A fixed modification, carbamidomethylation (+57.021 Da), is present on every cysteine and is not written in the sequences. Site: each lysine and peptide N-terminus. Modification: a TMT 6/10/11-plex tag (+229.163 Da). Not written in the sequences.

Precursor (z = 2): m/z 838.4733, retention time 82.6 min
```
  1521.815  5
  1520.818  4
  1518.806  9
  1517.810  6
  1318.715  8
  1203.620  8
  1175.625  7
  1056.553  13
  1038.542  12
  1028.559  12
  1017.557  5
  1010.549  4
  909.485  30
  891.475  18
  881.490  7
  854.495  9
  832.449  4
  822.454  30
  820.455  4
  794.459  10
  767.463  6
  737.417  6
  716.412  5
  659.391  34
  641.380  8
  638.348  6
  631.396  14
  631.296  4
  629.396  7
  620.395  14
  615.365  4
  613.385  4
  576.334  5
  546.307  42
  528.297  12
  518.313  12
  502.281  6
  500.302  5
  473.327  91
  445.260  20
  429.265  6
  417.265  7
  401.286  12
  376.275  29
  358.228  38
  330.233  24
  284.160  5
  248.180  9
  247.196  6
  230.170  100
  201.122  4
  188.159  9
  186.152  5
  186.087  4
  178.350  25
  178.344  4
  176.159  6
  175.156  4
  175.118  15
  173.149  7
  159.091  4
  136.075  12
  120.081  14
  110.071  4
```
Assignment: QSTLYSFFPK 99%
PTMs: only the fixed ones
Molecular formula: C75[13C]8H124N14[15N]2O20
Theoretical neutral mass: 1674.9387 Da
Error: -4.0 ppm
Matched intensity: 75%
Neutral mass: 1674.932 Da
Order not fixed by the main ion series: none
Peak annotations: 376.28 = y1 | 473.33 = y2 | 620.40 = y3 | 767.46 = y4 | 854.50 = y5 | 1017.56 = y6 | 1318.72 = y9 | 358.23 = b1 | 445.26 = b2 | 546.31 = b3 | 659.39 = b4 | 822.45 = b5 | 909.49 = b6 | 1056.55 = b7 | 1203.62 = b8 | 528.30 = b3-18 | 641.38 = b4-18 | 891.48 = b6-18 | 1038.54 = b7-18 | 330.23 = a1 | 417.27 = a2 | 518.31 = a3 | 631.40 = a4 | 794.46 = a5 | 881.49 = a6 | 1028.56 = a7 | 1175.63 = a8 | 120.08 = imm. F | 136.08 = imm. Y | 230.17 = whole tag

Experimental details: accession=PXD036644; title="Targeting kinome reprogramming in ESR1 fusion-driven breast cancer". Species in the dataset: Homo sapiens and Mus musculus. Conditions of this sample: material: patient-derived xenograft tumor; clinical group: ER-positive breast cancer; fraction: 04. Digestion of the proteins employed trypsin. The measurements used LTQ Orbitrap as the mass spectrometer and HCD for fragmentation.